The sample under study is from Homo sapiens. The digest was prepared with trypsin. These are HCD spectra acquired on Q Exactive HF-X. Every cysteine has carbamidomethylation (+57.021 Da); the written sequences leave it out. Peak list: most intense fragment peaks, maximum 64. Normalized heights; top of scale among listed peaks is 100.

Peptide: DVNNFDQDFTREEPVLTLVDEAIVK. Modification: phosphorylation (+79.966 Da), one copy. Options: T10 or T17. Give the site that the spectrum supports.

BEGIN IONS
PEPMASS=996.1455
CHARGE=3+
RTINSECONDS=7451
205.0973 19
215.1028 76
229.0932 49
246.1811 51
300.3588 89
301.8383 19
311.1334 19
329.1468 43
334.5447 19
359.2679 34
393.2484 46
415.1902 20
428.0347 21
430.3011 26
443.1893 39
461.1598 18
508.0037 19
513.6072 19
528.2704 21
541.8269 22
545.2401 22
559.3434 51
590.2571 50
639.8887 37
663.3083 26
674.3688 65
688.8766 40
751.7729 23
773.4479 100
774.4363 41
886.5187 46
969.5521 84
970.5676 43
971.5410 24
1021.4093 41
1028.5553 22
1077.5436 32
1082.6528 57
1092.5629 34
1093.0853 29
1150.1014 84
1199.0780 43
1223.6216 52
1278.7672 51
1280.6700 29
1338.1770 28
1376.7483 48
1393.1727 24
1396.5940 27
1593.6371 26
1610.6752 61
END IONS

The signal assigned to y_12^2+ at 688.8766, y_12 at 1376.7483 and b_13 at 1610.6752 is compatible with T17 and not with T10. The modification is assigned to T17: DVNNFDQDFTREEPVLT[Phospho]LVDEAIVK.

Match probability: 0.99
Ion assignments:
mz,ion
215.1028,b_2
229.0932,internal NN
246.1811,y_2
311.1334,b_3-H2O
329.1468,b_3
359.2679,y_3
430.3011,y_4
443.1893,b_4
541.8269,y_10-H3PO4^2+
559.3434,y_5
590.2571,b_5
639.8887,y_12-H3PO4^2+
674.3688,y_6
688.8766,y_12^2+
773.4479,y_7
886.5187,y_8
969.5521,y_9-H3PO4
1028.5553,y_18-H3PO4^2+
1077.5436,y_18^2+
1082.6528,y_10-H3PO4
1150.1014,y_20-H3PO4^2+
1199.0780,y_20^2+
1223.6216,y_21-H3PO4^2+
1278.7672,y_12-H3PO4
1280.6700,y_22-H3PO4^2+
1376.7483,y_12
1593.6371,b_13-NH3
1610.6752,b_13